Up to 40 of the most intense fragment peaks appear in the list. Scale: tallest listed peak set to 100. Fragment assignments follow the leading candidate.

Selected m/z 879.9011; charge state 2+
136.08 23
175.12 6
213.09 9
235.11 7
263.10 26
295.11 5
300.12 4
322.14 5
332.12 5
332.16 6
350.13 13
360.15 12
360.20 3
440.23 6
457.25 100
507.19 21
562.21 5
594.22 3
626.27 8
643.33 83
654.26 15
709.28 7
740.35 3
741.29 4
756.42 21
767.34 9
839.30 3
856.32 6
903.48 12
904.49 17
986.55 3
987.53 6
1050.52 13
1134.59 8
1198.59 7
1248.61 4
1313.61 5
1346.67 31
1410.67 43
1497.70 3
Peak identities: 136.08 -> immonium Y, 175.12 -> y1, 213.09 -> internal PD, 235.11 -> a2, 263.10 -> b2, 295.11 -> internal FM(+15.99), 300.12 -> internal SPD, 322.14 -> a3, 332.12 -> b3-H2O, 350.13 -> b3, 360.15 -> internal PDF, 360.20 -> y3, 440.23 -> y4-NH3, 457.25 -> y4, 507.19 -> internal PDFM(+15.99), 562.21 -> b5, 643.33 -> y5, 654.26 -> internal PDFM(+15.99)F, 709.28 -> b6, 756.42 -> y6, 767.34 -> internal PDFM(+15.99)FI, 856.32 -> b7, 903.48 -> y7, 1050.52 -> y8, 1248.61 -> y10-CH4SO
Putative IDs:
1. (+27.99)-AYSPDFM(+15.99)FIWPNAR (85%)
Mods: formylation on the N-terminus and oxidation on M7 | Chemical formula: C83H111N19O22S | Calculated monoisotopic mass: 1757.7872 Da | Precursor mass error: +0.3 ppm | Share of listed intensity explained: 74% | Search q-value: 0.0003

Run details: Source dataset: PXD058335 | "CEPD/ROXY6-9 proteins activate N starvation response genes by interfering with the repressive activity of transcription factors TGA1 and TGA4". In terms of species, the sample is from Arabidopsis thaliana. Conditions of this sample: strain: Col-0; material: root; treatment: biotin 150 µM, 1 h; extract: streptavidin pull-down of biotinylated proteins. Protease used: trypsin. The spectra were recorded on Q Exactive HF. Fragment m/z values are singly charged equivalents where a charge could be assigned, and as recorded otherwise.